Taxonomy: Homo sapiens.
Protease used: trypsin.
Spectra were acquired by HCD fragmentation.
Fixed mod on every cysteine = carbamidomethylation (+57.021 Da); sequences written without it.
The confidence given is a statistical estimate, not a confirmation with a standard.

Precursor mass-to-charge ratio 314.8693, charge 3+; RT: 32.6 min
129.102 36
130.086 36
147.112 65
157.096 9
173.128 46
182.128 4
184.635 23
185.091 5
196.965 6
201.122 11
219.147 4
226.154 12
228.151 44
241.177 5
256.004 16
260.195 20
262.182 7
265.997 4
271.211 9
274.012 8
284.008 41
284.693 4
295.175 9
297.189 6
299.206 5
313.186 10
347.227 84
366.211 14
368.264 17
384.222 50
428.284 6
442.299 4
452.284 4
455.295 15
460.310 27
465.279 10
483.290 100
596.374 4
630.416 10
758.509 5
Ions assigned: 147.112 -> y1 +K; 260.195 -> y2 +I; 347.227 -> y3 +S; 460.310 -> y4 +I; 630.416 -> y6 +AV; 758.509 -> y7 +K; 428.284 -> y8^2+ +P; 185.091 -> b2 +SP; 313.186 -> b3 +K; 157.096 -> b3^2+; 384.222 -> b4 +A; 483.290 -> b5 +V; 596.374 -> b6 +I; 129.102 -> y1-H2O; 130.086 -> y1-NH3; 442.299 -> y4-H2O; 295.175 -> b3-H2O; 366.211 -> b4-H2O; 465.279 -> b5-H2O; 455.295 -> a5; 173.128 -> internal-IS-CO; 201.122 -> internal-IS; 226.154 -> internal-PK; 297.189 -> internal-PKA; 299.206 -> internal-KAV
Possible identities: {"SPKAVISIK": "high, 99%"}
Chemical formula: C43H79N11O12
Precursor error: -5.2 ppm
Explained intensity: 75%
Cleavages seen: 8 of 8
Taxon: Homo sapiens
Measured neutral mass: 941.586 Da